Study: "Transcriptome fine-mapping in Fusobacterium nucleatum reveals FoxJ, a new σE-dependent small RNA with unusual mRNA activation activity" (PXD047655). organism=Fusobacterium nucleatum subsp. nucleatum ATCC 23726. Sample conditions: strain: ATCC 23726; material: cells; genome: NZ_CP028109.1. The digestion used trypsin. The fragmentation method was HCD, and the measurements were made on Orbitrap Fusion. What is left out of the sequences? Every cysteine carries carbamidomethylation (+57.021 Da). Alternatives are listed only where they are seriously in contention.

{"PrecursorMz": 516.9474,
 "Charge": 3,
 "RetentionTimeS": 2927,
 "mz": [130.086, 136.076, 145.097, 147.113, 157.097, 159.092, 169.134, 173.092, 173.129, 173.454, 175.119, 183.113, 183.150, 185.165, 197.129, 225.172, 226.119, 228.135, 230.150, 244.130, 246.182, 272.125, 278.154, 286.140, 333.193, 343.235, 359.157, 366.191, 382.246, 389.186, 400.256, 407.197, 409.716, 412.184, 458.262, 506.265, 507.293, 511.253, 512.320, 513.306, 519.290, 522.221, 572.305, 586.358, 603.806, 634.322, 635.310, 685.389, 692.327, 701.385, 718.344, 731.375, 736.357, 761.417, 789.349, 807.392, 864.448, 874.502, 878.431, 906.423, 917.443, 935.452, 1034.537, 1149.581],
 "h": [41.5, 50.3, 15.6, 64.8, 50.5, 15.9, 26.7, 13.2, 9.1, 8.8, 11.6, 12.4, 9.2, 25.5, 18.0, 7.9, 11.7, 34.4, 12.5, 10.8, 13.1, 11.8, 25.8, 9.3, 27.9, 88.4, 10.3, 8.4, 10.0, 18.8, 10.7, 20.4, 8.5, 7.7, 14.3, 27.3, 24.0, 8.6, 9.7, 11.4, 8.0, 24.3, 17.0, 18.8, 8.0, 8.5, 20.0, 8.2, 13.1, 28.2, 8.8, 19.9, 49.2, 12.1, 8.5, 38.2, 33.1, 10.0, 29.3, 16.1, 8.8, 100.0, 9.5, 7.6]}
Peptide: ATKVDGIYDKDPVK (0.99)
Theoretical neutral mass: 1547.8195 Da; Precursor mass error: +0.5 ppm; Protein: Uridylate kinase (pyrH, Q8R6G5); Residues: 161-174; Species: Fusobacterium nucleatum; Stretches of unproven order: A1-T2, K3-V4, D5-G6
Annotation:
y1-NH3: 130.086
imm(Y): 136.076
a2: 145.097
y1: 147.113
b2: 173.092
y2: 246.182
internal VDG: 272.125
internal DGI: 286.140
y3: 343.235
internal DKD: 359.157
b4-H2O: 382.246
b4: 400.256
internal YDK: 407.197
y4: 458.262
internal YDKD: 522.221
b6: 572.305
y5: 586.358
b11²⁺: 603.806
b7: 685.389
y6: 701.385
y7: 864.448
y10: 1149.581